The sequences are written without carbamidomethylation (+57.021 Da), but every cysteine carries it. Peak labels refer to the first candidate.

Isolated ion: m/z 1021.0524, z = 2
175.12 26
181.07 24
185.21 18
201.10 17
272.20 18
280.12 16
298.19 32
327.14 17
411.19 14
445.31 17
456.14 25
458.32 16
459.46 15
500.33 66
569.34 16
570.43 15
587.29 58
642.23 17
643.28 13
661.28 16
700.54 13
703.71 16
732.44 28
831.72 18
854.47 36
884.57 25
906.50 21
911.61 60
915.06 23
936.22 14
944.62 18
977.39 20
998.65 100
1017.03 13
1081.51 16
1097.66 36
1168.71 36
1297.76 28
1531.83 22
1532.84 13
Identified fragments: 175.12 is y1; 500.33 is y4; 587.29 is y5; 700.54 is y6; 854.47 is y8; 911.61 is y9; 998.65 is y10; 1097.66 is y11; 1168.71 is y12; 1297.76 is y13; 1531.83 is y15; 915.06 is y18++; 411.19 is b4; 944.62 is b9; 569.34 is y5-H2O; 185.21 is a2; 1532.84 is y15 M+1
Assignment: IVPTVFSEAVSGPGLSPVER
Probability: 0.99
PTMs: none; Calculated monoisotopic mass: 2040.0892 Da; Mass error: +0.5 ppm; Intensity explained: 57%; Cleavages seen: 13 of 19; Source protein: DUF3313 domain-containing protein (KEC54_18850, A0A1P8QRK5); Protein's organism: Methylorubrum extorquens; Observed mass: 2040.090 Da

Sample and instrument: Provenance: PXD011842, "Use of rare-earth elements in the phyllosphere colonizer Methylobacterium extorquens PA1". Taxon: Methylorubrum extorquens PA1. The sample: strain: PA1; material: bacterial cells. The proteins had been digested by trypsin. Run on Orbitrap Fusion, fragmented with HCD. Fragments were measured at unit resolution, so match them within 0.5 m/z.